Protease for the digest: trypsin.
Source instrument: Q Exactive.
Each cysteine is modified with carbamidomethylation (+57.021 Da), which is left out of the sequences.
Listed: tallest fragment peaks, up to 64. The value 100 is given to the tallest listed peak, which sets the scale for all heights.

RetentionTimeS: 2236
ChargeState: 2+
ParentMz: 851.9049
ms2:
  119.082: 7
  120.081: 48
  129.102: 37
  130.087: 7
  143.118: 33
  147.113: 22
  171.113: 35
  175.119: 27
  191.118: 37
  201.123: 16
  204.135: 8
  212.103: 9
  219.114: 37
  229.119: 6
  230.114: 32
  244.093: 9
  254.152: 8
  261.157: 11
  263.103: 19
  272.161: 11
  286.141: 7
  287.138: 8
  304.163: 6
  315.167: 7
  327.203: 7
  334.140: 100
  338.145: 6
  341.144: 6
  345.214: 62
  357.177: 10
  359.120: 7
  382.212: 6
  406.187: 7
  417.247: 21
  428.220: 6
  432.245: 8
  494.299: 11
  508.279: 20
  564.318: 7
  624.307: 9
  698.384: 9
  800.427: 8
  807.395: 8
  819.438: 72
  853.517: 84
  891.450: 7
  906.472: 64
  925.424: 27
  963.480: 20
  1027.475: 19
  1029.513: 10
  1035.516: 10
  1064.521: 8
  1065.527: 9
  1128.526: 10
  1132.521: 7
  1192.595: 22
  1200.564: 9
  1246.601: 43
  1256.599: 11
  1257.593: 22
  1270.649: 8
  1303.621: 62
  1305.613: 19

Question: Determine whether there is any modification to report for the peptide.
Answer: Yes, the peptide has oxidation on M10.

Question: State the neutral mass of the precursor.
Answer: Computed: 1701.795 Da. Method: (m/z − 1.00728) × 2.

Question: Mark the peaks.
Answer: 147.11 = y1+ +K, 345.21 = y3+ +PT, 508.28 = y4+ +Y, 1027.48 = y9+, 1128.53 = y10+ +T, 219.11 = b2+ +AF, 334.14 = b3+ +D, 129.10 = y1-H2O+, 130.09 = y1-NH3+, 327.20 = y3-H2O+, 807.40 = y7-CH4SO+, 963.48 = y9-CH4SO+, 1064.52 = y10-CH4SO+, 191.12 = a2+, 212.10 = internal GAT-H2O, 230.11 = internal GAT, 286.14 = internal DLG, 287.14 = internal GATG, 357.18 = internal DLGA, 120.08 = imm(F), 1065.53 = y10-CH4SO+ iso1

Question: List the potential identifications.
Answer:
1) AFDLGATGVM(+15.99)TDYPTK (firm, 99%)

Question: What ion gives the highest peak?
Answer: It is b3+ at m/z 334.140: the first 3 residues (AFD), charge 1+.

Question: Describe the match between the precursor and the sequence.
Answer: The error is +1.9 ppm relative to the theoretical m/z of 851.9033.

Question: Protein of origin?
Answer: Lysophospholipase D GDPD1 (Gdpd1, Q9CRY7), residues 289 to 304.

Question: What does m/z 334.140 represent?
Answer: The ion observed at m/z 334.140 is b3+. It represents the first 3 residues (AFD), charge 1+.